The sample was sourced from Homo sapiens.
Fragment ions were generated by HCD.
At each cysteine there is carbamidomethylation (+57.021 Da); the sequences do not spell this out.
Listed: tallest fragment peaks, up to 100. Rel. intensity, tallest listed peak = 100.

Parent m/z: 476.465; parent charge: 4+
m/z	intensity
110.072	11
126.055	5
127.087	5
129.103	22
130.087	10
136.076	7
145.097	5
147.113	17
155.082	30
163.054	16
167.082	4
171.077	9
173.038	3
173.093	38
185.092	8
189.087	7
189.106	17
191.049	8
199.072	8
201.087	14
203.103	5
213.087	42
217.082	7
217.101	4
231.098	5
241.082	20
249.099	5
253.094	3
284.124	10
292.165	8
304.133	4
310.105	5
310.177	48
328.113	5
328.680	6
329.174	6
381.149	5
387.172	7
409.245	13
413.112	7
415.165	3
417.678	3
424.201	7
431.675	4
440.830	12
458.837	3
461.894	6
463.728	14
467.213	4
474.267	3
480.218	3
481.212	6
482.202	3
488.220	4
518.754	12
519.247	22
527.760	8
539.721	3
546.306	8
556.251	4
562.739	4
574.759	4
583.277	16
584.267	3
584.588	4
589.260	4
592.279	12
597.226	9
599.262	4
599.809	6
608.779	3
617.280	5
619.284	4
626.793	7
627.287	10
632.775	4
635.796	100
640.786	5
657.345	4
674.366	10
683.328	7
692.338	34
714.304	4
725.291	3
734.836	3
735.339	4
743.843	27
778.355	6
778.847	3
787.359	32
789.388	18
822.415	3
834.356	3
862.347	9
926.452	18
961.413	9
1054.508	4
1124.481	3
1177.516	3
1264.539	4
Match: (ac)-TESCLSEQHDQHVYK
Certainty: secure
Modifications: acetylation on the N-terminus
Chemical formula: C79H119N23O30S
Calculated mass: 1901.8214 Da
Bonds covered: 11 of 14
Stretches of unproven order: T1-C4
Peak annotations:
147.113  y1
310.177  y2
409.245  y3
546.306  y4
674.366  y5
789.388  y6
926.452  y7
463.728  y7^2
1054.508  y8
527.760  y8^2
592.279  y9^2
635.796  y10^2
424.201  y10^3
692.338  y11^2
461.894  y11^3
129.103  y1-H2O
130.087  y1-NH3
292.165  y2-H2O
657.345  y5-NH3
329.174  y5-NH3^2
518.754  y8-H2O^2
519.247  y8-NH3^2
583.277  y9-H2O^2
626.793  y10-H2O^2
627.287  y10-NH3^2
683.328  y11-H2O^2
189.087  internal ES-CO
199.072  internal ES-H2O
217.082  internal ES
253.094  internal HD
381.149  internal QHD
480.218  internal DQHV
482.202  internal SEQH
110.072  imm H
136.076  imm Y